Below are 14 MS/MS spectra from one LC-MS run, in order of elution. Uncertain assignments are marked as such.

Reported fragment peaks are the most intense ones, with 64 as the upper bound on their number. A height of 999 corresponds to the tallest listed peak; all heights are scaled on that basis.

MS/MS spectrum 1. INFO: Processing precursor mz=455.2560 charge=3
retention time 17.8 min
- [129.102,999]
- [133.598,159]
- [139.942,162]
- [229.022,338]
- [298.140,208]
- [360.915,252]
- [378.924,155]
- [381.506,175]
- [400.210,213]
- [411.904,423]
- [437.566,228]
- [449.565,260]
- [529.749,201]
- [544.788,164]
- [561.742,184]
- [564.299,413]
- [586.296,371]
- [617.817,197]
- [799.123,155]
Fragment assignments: no ion series assigned
Leading candidate: none found

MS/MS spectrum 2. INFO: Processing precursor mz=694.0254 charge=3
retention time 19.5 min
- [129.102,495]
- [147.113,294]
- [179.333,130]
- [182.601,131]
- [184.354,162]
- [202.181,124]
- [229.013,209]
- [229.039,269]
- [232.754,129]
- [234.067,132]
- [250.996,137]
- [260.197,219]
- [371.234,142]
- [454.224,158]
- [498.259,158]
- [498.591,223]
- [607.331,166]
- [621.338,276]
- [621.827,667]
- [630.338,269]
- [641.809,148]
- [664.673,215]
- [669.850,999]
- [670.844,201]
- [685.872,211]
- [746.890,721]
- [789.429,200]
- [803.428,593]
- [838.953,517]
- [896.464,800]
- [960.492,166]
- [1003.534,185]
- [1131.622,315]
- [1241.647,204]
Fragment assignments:
669.85: b(12) 2+
746.89: b(14) 2+
803.43: b(15) 2+
838.95: b(16) 2+
896.46: b(17) 2+
960.49: b(18) 2+
Leading candidate: KTRSSRHTQGAQPGLADQAA
Match probability: 90%

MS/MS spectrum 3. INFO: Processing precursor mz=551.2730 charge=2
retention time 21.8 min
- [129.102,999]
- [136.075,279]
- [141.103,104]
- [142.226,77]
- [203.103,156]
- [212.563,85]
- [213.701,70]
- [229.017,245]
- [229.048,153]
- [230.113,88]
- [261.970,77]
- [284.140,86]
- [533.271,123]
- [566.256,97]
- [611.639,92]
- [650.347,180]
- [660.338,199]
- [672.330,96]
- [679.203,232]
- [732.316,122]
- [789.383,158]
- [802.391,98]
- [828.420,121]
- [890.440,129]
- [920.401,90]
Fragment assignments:
203.10: y(2)
828.42: b(8)
Leading candidate: KTTESSPPAPS
Match probability: 60%

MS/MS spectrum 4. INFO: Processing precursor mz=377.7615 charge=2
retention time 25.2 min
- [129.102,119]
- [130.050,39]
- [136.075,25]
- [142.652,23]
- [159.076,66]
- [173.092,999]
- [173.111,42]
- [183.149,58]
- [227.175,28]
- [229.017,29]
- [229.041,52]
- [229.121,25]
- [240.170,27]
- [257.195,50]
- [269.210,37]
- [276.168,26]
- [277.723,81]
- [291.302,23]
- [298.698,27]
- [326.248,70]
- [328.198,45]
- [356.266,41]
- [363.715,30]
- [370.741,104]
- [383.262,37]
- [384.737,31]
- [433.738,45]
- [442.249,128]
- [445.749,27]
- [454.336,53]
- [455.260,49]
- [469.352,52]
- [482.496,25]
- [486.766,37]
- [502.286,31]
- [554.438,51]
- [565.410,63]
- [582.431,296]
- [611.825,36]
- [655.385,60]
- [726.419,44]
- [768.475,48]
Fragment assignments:
173.09: y(2)
257.20: b(2)
582.43: b(5)
240.17: b(2)-NH3
565.41: b(5)-NH3
554.44: a(5)
227.18: int. LL
454.34: int. KLLV
Leading candidate: KKLLVPG
Match probability: 50%
Competing matches: KKVIIGP (15%)

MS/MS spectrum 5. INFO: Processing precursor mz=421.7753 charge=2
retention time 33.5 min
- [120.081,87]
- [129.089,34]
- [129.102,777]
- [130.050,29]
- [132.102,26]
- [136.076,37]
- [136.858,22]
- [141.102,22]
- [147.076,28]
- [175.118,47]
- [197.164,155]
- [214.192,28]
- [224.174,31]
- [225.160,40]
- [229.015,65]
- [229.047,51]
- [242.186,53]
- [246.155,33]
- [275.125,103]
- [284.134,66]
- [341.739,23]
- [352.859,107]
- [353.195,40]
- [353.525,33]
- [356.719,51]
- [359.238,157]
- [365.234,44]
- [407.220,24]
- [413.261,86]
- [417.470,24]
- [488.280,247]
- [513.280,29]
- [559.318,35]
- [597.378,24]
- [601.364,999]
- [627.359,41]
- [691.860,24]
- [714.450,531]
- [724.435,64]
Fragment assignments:
175.12: y(1)
246.16: y(2)
359.24: y(3)
488.28: y(4)
601.36: y(5)
714.45: y(6)
242.19: b(2)
224.17: b(2)-H2O
225.16: b(2)-NH3
214.19: a(2)
413.26: parent-NH3 2+
Leading candidate: KILELAR
Match probability: 35%
Competing matches: KLLELAR (35%); KIIEARL (20%)

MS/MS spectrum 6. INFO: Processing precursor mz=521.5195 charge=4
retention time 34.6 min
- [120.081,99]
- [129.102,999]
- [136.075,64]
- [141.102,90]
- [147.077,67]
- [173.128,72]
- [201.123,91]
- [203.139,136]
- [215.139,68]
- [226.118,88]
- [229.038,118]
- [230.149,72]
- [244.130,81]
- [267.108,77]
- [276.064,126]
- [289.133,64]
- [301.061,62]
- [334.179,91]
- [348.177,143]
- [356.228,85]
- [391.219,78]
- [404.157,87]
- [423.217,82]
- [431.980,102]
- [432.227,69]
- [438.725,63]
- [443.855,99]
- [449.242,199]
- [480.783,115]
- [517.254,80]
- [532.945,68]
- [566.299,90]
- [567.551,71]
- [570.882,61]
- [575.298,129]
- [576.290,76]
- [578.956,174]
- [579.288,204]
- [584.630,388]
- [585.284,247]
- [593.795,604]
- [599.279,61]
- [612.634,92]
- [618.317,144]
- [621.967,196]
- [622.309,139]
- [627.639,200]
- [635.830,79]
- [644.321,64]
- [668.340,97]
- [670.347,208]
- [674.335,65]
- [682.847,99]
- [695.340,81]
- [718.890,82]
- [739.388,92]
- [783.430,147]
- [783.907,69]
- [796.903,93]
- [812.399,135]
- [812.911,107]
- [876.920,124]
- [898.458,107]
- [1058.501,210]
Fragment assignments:
203.14: y(2)
668.34: y(6)
449.24: y(8) 2+
783.91: y(14) 2+
289.13: b(2)
404.16: b(3)
517.25: b(4)
593.80: b(10) 2+
644.32: b(11) 2+
584.63: b(15) 3+
627.64: b(16) 3+
226.12: y(4)-H2O 2+
585.28: b(10)-NH3 2+
670.35: int. PTRTVD
Leading candidate: KC(cam)DLPTRTVDTKQAHELA
Match probability: 90%

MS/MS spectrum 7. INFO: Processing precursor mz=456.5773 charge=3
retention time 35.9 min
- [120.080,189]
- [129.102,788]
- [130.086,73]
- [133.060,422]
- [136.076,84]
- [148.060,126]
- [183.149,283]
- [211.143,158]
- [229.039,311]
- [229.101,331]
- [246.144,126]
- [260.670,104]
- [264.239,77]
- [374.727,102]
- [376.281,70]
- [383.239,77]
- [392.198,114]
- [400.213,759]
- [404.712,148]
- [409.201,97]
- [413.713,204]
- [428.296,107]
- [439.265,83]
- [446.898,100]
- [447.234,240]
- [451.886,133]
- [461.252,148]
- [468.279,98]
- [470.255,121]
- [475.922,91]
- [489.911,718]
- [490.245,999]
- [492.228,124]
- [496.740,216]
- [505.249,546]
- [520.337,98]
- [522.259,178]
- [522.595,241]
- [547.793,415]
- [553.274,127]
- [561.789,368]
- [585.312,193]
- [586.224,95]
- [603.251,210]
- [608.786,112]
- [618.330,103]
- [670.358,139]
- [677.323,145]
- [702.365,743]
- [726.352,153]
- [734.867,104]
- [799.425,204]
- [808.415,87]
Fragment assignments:
133.06: y(1)
246.14: y(2)
383.24: y(6) 2+
603.25: b(5)
505.25: b(8) 2+
561.79: b(9) 2+
618.33: b(10) 2+
374.73: y(6)-NH3 2+
586.22: b(5)-NH3
496.74: b(8)-NH3 2+
553.27: b(9)-NH3 2+
Leading candidate: KC(cam)QADIRHILN
Match probability: 90%

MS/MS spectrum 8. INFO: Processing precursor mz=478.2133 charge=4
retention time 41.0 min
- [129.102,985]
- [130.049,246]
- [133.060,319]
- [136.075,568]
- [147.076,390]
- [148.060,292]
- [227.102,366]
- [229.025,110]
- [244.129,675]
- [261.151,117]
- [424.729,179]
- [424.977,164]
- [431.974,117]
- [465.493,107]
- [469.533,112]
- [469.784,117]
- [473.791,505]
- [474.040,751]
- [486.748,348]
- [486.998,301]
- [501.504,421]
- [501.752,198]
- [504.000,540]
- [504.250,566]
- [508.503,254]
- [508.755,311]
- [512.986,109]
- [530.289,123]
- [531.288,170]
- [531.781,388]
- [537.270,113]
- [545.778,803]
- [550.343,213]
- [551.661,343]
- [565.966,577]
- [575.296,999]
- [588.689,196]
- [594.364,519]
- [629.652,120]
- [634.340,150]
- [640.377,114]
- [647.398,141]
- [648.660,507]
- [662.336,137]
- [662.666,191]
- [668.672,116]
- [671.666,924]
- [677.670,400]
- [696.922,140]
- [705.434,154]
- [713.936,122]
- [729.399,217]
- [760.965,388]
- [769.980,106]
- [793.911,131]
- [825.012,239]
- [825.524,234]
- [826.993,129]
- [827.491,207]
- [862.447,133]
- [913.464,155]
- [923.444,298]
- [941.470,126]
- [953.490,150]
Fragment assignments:
148.06: y(1)
913.46: b(9)
130.05: y(1)-H2O
Leading candidate: KAADPVPSFDESSQDTSE
Match probability: 60%
Competing matches: EPPEEEEEERPVVNGNG (10%)

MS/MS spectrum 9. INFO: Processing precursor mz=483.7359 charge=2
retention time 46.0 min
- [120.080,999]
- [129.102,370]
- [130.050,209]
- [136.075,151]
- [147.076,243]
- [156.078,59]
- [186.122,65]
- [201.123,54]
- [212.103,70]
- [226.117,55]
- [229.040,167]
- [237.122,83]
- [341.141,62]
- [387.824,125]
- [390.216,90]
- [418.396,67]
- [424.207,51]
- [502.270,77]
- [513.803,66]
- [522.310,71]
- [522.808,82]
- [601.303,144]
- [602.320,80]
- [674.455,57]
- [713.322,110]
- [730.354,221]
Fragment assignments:
237.12: y(2)
390.22: b(3)
601.30: b(5)
730.35: b(6)
226.12: b(2)-NH3
713.32: b(6)-NH3
212.10: int. PN
120.08: immonium F
Leading candidate: KNFPNEFA
Match probability: 75%

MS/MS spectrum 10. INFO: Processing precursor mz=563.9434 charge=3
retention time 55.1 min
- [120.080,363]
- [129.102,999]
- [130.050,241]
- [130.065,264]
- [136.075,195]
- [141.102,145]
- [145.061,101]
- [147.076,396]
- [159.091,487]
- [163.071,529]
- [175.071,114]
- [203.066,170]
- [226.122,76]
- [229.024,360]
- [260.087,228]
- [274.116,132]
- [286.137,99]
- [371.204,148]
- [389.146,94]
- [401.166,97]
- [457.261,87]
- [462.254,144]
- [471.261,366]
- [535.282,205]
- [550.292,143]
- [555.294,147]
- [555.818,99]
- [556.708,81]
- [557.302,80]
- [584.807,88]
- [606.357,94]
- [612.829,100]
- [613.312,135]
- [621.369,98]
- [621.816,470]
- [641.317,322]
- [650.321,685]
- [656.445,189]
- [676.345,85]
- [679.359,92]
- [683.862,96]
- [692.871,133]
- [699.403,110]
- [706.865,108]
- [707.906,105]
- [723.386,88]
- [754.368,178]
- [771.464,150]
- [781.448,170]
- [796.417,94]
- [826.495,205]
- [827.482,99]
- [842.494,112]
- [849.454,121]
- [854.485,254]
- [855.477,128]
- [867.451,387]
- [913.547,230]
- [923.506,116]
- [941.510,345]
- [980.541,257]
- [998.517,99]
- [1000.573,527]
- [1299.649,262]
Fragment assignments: no ion series assigned
Leading candidate: unidentified

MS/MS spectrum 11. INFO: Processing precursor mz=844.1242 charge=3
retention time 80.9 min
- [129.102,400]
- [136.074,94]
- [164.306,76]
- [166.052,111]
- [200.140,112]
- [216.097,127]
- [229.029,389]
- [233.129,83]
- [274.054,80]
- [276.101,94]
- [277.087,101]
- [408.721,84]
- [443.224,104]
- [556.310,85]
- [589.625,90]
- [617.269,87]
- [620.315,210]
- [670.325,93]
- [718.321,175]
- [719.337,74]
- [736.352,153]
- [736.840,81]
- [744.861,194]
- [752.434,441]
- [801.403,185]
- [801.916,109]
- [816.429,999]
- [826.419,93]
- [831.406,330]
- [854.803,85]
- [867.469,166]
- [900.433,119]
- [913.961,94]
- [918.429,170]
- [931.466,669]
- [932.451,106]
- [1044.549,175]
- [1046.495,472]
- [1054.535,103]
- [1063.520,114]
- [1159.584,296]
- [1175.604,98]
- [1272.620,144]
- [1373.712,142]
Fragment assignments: no ion series assigned
Leading candidate: no reliable match

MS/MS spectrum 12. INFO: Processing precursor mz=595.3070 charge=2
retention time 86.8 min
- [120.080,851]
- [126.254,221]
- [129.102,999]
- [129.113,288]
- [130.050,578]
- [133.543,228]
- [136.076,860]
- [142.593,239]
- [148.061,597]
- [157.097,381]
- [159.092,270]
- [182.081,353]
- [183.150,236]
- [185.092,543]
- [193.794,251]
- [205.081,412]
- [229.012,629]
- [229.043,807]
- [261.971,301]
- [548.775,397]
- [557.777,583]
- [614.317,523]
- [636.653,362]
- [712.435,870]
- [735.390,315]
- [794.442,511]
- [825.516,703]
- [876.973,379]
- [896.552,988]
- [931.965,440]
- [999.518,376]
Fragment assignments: no ion series assigned
Leading candidate: not identified

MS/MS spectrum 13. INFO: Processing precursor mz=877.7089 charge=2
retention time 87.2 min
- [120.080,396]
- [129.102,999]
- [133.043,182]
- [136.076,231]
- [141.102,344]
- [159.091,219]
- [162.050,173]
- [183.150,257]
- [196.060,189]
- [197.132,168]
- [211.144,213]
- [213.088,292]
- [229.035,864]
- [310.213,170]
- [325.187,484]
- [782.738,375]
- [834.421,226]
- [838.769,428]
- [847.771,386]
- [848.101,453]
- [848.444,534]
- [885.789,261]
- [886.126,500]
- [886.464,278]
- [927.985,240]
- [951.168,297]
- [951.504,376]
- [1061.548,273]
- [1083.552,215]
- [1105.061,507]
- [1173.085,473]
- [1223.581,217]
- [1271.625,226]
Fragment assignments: no ion series assigned
Leading candidate: no reliable match

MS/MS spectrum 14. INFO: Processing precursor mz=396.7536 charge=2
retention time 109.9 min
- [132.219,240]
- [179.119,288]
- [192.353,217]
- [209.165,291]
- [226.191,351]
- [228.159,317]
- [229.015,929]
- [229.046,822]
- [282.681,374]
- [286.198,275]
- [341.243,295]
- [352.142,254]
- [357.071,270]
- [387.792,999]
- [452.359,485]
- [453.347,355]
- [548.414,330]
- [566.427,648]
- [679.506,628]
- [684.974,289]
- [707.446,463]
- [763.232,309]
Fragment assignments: no ion series assigned
Leading candidate: no reliable match

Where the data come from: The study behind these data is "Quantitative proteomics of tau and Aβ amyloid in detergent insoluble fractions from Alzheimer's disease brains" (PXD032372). The specimen is from Homo sapiens. Sample conditions: material: frontal cortex; clinical group: Alzheimer's disease. The digestion used Lys-N. The spectra come from Orbitrap Eclipse, and fragmentation was by HCD.